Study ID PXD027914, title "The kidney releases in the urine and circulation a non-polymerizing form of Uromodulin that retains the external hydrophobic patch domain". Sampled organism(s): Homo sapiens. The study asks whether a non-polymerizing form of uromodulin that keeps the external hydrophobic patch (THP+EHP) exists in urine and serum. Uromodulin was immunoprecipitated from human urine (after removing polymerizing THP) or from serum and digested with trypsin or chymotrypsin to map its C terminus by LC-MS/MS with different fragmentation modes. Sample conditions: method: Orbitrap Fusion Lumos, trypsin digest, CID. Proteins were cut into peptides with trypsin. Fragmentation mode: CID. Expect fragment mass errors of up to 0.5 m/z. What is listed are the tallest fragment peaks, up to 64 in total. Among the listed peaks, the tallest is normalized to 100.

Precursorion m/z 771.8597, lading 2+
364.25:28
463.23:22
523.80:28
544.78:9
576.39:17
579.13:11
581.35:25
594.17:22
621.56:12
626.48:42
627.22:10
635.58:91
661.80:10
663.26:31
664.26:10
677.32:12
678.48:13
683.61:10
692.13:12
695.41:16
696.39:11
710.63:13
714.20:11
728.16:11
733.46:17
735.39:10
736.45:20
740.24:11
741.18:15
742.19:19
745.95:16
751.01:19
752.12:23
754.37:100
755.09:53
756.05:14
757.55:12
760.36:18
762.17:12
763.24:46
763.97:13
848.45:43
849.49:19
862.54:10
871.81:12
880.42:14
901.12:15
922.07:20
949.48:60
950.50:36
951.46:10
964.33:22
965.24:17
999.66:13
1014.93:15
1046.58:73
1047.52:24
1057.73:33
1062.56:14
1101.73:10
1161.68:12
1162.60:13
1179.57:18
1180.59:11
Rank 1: SYDN[Deamidated]ITGQSIVGC[Carbamidomethyl]K
Estimated probability: 0.90
Modified residues: deamidation on N4 and carbamidomethylation on C13 | Formula: C64H103N17O25S | Theoretical neutral mass: 1541.7032 Da | Precursor mass error: +1.1 ppm | Cleavages seen: 7 of 13 | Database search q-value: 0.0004 | Order taken from the database: S1-N4, I10-V11, G12-K14
Labelled peaks:
y9 949.48
precursor-H2O^2+ 763.24
y8 848.45
y9 isotope 950.50
y6 663.26
y3 364.25
b7 752.12
y4 or b4-H2O 463.23
b5 594.17
y8 isotope 849.49
b11 1179.57
y5 576.39
b6 695.41
y10 1062.56
b8 880.42
b11-NH3 1162.60
b6-H2O 677.32
b11 isotope 1180.59
y6 isotope 664.26